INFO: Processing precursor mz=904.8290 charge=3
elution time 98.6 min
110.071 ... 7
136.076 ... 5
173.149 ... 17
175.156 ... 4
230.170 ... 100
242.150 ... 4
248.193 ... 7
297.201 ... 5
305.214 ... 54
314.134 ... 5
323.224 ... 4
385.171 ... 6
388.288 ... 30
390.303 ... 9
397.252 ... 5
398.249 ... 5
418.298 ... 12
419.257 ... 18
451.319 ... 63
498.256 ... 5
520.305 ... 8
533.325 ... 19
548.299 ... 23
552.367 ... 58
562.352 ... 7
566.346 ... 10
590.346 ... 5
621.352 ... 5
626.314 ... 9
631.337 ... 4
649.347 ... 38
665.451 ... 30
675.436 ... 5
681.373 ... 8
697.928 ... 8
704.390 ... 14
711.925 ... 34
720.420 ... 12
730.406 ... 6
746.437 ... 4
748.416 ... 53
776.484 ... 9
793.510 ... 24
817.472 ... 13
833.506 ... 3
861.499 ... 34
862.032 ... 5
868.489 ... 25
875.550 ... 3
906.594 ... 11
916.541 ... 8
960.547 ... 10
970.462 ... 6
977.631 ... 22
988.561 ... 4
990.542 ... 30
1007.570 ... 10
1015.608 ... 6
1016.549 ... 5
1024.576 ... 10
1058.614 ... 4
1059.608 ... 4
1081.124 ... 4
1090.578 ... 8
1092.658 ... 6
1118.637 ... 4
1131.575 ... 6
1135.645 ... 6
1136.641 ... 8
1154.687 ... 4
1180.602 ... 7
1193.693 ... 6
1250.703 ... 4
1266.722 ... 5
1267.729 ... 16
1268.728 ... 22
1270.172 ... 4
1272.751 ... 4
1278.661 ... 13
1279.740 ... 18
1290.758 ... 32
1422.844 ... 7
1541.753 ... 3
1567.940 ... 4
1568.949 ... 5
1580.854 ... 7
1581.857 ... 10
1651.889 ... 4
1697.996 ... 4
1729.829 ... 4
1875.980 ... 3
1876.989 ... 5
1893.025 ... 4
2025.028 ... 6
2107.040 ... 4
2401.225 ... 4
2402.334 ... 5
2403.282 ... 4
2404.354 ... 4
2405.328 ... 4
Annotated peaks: 451.319 is y1 +K[TMTpro], 566.346 is y2 +D, 681.373 is y3 +D, 970.462 is y6 +SSD, 1180.602 is y8 +PI, 1541.753 is y11 +PYT, 1090.578 is y17^2, 418.298 is b1 +[TMTpro]-I, 533.325 is b2 +D, 590.346 is b3 +G, 704.390 is b4 +N, 817.472 is b5 +L, 916.541 is b6 +V, 1015.608 is b7 +V, 1016.549 is b16^2, 1131.575 is b18^2 +DD, 1154.687 is b8-NH3, 390.303 is a1, 562.352 is a3, 136.076 is immonium Y, 305.214 is intact tag
Possible peptides:
1) [TMTpro]-IDGNLVVRPYTPISSDDDK[TMTpro] (prob. 99%)
Modifications: a TMTpro tag on the N-terminus and a TMTpro tag on K19; Precursor mass error: +0.9 ppm; Share of listed intensity explained: 22%; Bonds covered: 13 of 18; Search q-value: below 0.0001
Likely also present: [TMTpro]-NETVIEK[TMTpro]PTDALQITK[TMTpro], charge 3, m/z 904.87; its peaks: 548.299 is b2, 552.367 is y2, 649.347 is b3, 665.451 is y3, 748.416 is b4, 793.510 is y4, 861.499 is b5, 906.594 is y5, 977.631 is y6, 990.542 is b6, 1092.658 is y7, 1290.758 is y9, 1422.844 is b7

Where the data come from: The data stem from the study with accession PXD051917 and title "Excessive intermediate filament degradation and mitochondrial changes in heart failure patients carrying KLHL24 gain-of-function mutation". organism=Homo sapiens. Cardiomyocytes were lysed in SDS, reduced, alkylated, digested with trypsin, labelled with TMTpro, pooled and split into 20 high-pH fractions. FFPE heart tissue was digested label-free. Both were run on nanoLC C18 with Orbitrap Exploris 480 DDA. Digestion enzyme: trypsin. The measurements used Orbitrap Exploris 480 as the mass spectrometer and HCD for fragmentation.